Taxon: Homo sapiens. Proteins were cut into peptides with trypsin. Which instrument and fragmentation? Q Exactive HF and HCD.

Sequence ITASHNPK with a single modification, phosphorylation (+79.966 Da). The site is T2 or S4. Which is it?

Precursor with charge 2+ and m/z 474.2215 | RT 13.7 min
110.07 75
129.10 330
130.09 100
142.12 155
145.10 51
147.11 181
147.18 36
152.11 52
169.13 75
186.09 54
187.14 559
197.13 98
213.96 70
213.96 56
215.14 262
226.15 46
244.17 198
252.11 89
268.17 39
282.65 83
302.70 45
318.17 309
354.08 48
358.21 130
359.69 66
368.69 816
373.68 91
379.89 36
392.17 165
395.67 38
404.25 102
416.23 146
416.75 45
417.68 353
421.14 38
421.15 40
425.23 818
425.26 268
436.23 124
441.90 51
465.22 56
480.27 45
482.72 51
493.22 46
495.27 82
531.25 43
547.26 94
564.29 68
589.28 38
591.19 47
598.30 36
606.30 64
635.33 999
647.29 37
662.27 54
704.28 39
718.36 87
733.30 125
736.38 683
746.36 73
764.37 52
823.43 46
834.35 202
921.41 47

For b2 at 215.14, y5 at 662.27 and y6 at 733.30, S4 gives a match and placement on T2 gives none. Site: S4. Peptide: ITAS[Phospho]HNPK.

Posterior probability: 99%
Ion assignments:
147.11 y1
244.17 y2
358.21 y3
495.27 y4
662.27 y5
733.30 y6
834.35 y7
417.68 y7^2+
215.14 b2
704.28 b6
129.10 y1-H2O
130.09 y1-NH3
226.15 y2-H2O
564.29 y5-H3PO4
282.65 y5-H3PO4^2+
635.33 y6-H3PO4
318.17 y6-H3PO4^2+
736.38 y7-H3PO4
368.69 y7-H3PO4^2+
197.13 b2-H2O
268.17 b3-H2O
606.30 b6-H3PO4
187.14 a2
425.23 prec-H3PO4^2+
465.22 prec-H2O^2+
252.11 HN internal
110.07 imm. H